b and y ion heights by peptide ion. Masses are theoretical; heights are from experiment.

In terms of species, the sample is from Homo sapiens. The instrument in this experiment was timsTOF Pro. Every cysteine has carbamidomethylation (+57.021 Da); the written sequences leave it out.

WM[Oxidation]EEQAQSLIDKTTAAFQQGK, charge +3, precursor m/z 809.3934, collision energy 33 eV
304.164|100.0 y5(2+)
332.193|56.7 y3
334.122|90.4 b2
463.165|76.0 b3
540.296|90.4 y10(2+)
592.207|59.6 b4
597.809|74.0 y11(2+)
607.320|39.4 y5
678.357|43.3 y6
710.893|24.0 y13(2+)
720.266|46.1 b5
749.394|43.3 y7
791.303|74.0 b6
850.442|49.0 y8
853.957|77.9 y16(2+)
874.912|51.9 b15(2+)
917.987|78.9 y17(2+)
951.489|80.8 y9
982.508|19.2 y18(2+)
1047.029|79.8 y19(2+)
1047.994|43.3 b18(2+)
1112.023|53.9 b19(2+)
1119.478|24.0 b9
1120.547|89.4 y20(2+)
1194.611|60.6 y11

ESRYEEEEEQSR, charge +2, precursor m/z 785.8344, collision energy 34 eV
373.183|100.0 b3
519.252|49.1 y4
648.295|76.3 y5
777.337|59.3 y6
794.332|49.1 b6
906.380|34.7 y7

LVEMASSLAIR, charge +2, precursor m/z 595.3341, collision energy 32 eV
213.160|31.4 b2
288.203|22.1 y2
342.202|33.3 b3
359.240|54.0 y3
472.324|36.6 y4
544.280|32.9 b5
559.356|19.3 y5
646.388|79.3 y6
717.425|86.9 y7
848.466|25.3 y8
977.508|100.0 y9
1076.577|13.6 y10

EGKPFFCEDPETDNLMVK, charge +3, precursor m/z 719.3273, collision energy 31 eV
315.166|23.7 b3
377.222|26.5 y3
410.715|37.7 y7(2+)
412.219|9.3 b4
490.306|24.6 y4
498.218|57.7 b8(2+)
523.763|100.0 y9(2+)
555.732|50.7 b9(2+)
559.287|27.9 b5
581.276|33.5 y10(2+)
604.258|44.7 b10(2+)
604.349|29.8 y5
645.798|28.4 y11(2+)
706.356|60.0 b6
719.303|10.2 b12(2+)
719.376|27.0 y6
820.423|49.8 y7
866.387|20.0 b7
890.380|47.0 b15(2+)
921.408|18.6 y15(2+)
949.466|22.8 y8
985.455|11.6 y16(2+)
995.429|8.8 b8
1046.519|32.1 y9
1110.456|15.3 b9
1161.546|29.8 y10

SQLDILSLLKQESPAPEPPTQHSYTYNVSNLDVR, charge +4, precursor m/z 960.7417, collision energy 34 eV
274.187|100.0 y2
329.182|30.9 b3
444.209|36.4 b4
458.746|60.0 y8(2+)
502.298|36.4 y4
540.278|54.5 y9(2+)
557.293|61.2 b5
616.341|34.5 y5
670.377|34.5 b6
684.890|52.1 b12(2+)
703.373|23.6 y6
728.406|72.1 b13(2+)
757.409|55.2 b7
776.933|78.8 b14(2+)
784.379|15.1 y13(2+)
802.442|26.0 y7
812.451|52.1 b15(2+)
870.493|40.6 b8
898.932|35.2 y15(2+)
916.485|47.9 y8
947.458|43.0 y16(2+)
983.577|36.4 b9
995.984|78.2 y17(2+)
1079.548|28.5 y9
1109.032|95.8 y19(2+)
1111.672|24.9 b10
1180.596|47.3 y10
1193.077|47.3 y21(2+)
1236.593|51.5 y22(2+)

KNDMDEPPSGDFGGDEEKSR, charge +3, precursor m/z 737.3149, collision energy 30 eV
358.172|23.1 b3
410.693|69.2 y7(2+)
512.738|98.7 y9(2+)
519.289|14.1 y4
570.252|30.8 y10(2+)
593.738|59.0 b11(2+)
604.240|46.8 b5
642.279|100.0 y12(2+)
648.331|93.0 y5
733.282|42.3 b6
739.331|62.2 y14(2+)
803.853|48.7 y15(2+)
820.380|49.4 y7
830.335|29.5 b7
877.401|37.8 y8
926.886|31.4 y17(2+)
927.388|43.6 b8
984.400|61.5 y18(2+)
1014.420|25.6 b9
1024.469|47.4 y9
1041.421|37.2 y19(2+)

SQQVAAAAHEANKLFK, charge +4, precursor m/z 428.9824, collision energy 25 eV
294.181|85.7 y2
344.156|64.3 b3
407.265|84.9 y3
493.775|73.8 y8(2+)
529.293|77.8 y9(2+)
535.360|51.6 y4
585.299|100.0 b6
600.330|100.0 y11(2+)
635.849|56.3 y12(2+)
720.440|65.9 y6
849.483|55.6 y7
986.542|34.1 y8

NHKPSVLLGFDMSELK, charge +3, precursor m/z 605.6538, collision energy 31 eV
252.109|58.7 b2
260.197|39.5 y2
380.204|25.8 b3
388.724|20.4 b7(2+)
435.207|81.4 y7(2+)
445.266|60.5 b8(2+)
476.271|100.0 y4
477.257|11.4 b4
520.260|63.5 y9(2+)
564.289|18.0 b5
576.802|12.6 y10(2+)
604.825|53.3 b11(2+)
607.312|66.5 y5
663.357|44.3 b6
722.339|39.5 y6
776.441|36.5 b7
869.407|58.1 y7
926.429|76.7 y8
946.547|18.6 b9
1039.513|45.5 y9

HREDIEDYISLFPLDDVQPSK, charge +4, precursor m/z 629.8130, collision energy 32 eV
326.164|38.4 b5(2+)
331.198|54.1 y3
390.685|37.3 b6(2+)
448.199|100.0 b7(2+)
459.256|47.0 y4
499.761|63.8 y9(2+)
529.731|60.0 b8(2+)
538.237|50.3 b4
558.325|10.3 y5
586.273|32.4 b9(2+)
629.789|63.2 b10(2+)
651.321|40.0 b5
673.352|34.1 y6
673.354|37.3 y12(2+)
686.331|62.7 b11(2+)
759.865|63.8 b12(2+)
780.363|30.8 b6
788.378|45.4 y7
895.390|55.1 b7
901.463|26.5 y8
998.515|67.0 y9
1058.454|26.0 b8

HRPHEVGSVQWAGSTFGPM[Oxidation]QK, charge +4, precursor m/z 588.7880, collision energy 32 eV
275.171|25.4 y2
294.167|43.8 b2
329.164|62.1 b5(2+)
407.209|59.2 b7(2+)
422.207|37.3 y3
450.725|46.8 b8(2+)
500.260|100.0 b9(2+)
519.260|33.1 y4
528.279|37.3 b4
564.289|49.1 b10(2+)
576.281|45.6 y5
657.322|65.1 b5
657.329|54.4 b11(2+)
692.847|42.6 b12(2+)
721.358|59.2 b13(2+)
723.349|13.0 y6
756.390|24.3 b6
813.411|29.0 b7
888.932|46.1 b16(2+)
968.451|14.2 y9
1127.570|36.7 b10

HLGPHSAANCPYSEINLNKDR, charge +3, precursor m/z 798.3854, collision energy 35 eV
308.172|63.1 b3
350.680|60.2 b7(2+)
380.209|66.2 y6(2+)
386.198|88.0 b8(2+)
501.272|72.9 y8(2+)
523.235|100.0 b10(2+)
532.284|48.9 y4
542.283|45.9 b5
645.368|66.2 y5
674.846|55.6 y11(2+)
700.353|55.6 b7
759.411|44.4 y6
771.390|16.5 b8
817.873|66.2 b15(2+)
872.495|33.1 y7
874.894|52.6 b16(2+)
885.433|19.5 b9
926.436|39.1 y16(2+)
994.966|28.6 y17(2+)
1001.537|7.5 y8
1045.463|27.8 b10
1072.003|66.2 y19(2+)
1088.569|40.6 y9
1348.686|34.6 y11

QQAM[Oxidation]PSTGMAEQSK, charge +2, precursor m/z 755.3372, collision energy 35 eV
257.124|63.9 b2
491.246|66.0 y4
562.283|55.7 y5
693.324|44.3 y6
750.345|91.7 y7
817.351|52.6 b8
938.425|50.5 y9
1035.478|100.0 y10
1182.513|44.3 y11

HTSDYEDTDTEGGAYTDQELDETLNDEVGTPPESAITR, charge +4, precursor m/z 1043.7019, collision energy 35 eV
239.114|35.0 b2
276.167|52.9 y2
387.211|28.8 y7(2+)
389.251|17.5 y3
435.738|100.0 y8(2+)
441.173|34.2 b4
460.288|35.0 y4
486.261|37.1 y9(2+)
514.772|35.0 y10(2+)
532.694|40.4 b9(2+)
547.320|27.1 y5
564.306|42.1 y11(2+)
583.218|13.3 b10(2+)
604.236|26.7 b5
647.739|52.1 b11(2+)
676.250|41.7 b12(2+)
686.341|23.3 y13(2+)
704.760|39.2 b13(2+)
733.279|41.7 b6
740.279|59.6 b14(2+)
743.363|45.8 y14(2+)
773.415|35.0 y7
799.905|45.0 y15(2+)
821.811|35.8 b15(2+)
848.306|15.4 b7
850.429|39.2 y16(2+)
870.468|72.5 y8
872.334|33.3 b16(2+)
914.950|3.8 y17(2+)
929.848|25.4 b17(2+)
949.353|27.5 b8
971.516|37.9 y9
993.877|40.0 b18(2+)
1028.537|61.2 y10
1029.005|45.4 y19(2+)
1058.399|37.5 b19(2+)
1064.380|20.4 b9
1114.941|23.8 b20(2+)
1127.605|20.0 y11
1157.556|36.7 y21(2+)
1165.428|8.3 b10
1172.454|27.9 b21(2+)
1236.975|25.8 b22(2+)
1265.593|12.5 y23(2+)
1287.499|28.3 b23(2+)
1294.471|25.4 b11
1347.125|22.1 y24(2+)
1351.492|23.3 b12
1371.675|17.9 y13
1401.063|11.2 b25(2+)
1408.514|10.0 b13
1479.551|20.4 b14
1523.097|49.2 b27(2+)